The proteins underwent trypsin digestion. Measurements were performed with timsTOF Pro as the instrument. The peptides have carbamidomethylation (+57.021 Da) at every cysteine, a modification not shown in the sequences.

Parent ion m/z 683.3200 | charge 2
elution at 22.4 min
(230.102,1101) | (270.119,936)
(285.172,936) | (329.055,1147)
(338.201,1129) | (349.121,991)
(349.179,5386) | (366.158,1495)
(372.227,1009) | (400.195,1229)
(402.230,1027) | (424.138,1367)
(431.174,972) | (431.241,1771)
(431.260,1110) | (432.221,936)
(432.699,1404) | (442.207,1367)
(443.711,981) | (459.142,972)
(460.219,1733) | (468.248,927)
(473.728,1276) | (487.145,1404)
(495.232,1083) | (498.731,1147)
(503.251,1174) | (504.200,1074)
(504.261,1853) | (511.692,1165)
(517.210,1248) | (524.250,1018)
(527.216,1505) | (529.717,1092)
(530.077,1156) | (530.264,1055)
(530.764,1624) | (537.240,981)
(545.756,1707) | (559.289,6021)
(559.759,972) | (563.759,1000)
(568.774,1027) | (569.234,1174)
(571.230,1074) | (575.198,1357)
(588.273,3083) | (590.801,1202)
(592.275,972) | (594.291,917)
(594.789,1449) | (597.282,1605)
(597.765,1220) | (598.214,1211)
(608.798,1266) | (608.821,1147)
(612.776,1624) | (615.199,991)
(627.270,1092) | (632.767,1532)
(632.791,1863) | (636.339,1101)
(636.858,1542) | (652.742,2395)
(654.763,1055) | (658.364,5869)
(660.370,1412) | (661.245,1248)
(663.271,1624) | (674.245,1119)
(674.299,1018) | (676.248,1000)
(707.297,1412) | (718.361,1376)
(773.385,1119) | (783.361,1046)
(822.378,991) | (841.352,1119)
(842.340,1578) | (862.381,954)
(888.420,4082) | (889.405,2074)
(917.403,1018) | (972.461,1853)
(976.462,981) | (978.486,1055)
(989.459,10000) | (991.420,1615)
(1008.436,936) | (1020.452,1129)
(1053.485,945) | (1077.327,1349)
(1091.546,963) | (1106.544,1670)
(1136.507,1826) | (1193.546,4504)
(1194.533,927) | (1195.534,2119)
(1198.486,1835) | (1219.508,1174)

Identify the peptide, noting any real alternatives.
TAGFTDDVGAFHK, secure

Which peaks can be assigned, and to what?
431.241 [y3], 559.289 [y5], 658.364 [y6], 773.385 [y7], 888.420 [y8], 989.459 [y9], 495.232 [y9^2], 1136.507 [y10], 568.774 [y10^2], 1193.546 [y11], 597.282 [y11^2], 632.791 [y12^2], 1219.508 [b12], 972.461 [y9-17], 559.759 [y10-18^2], 588.273 [y11-18^2], 460.219 [b5-18], 917.403 [b10-18], 431.174 [internal TDDV]

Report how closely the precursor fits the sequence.
Calculation gives m/z 683.3253, hence an error of -7.8 ppm.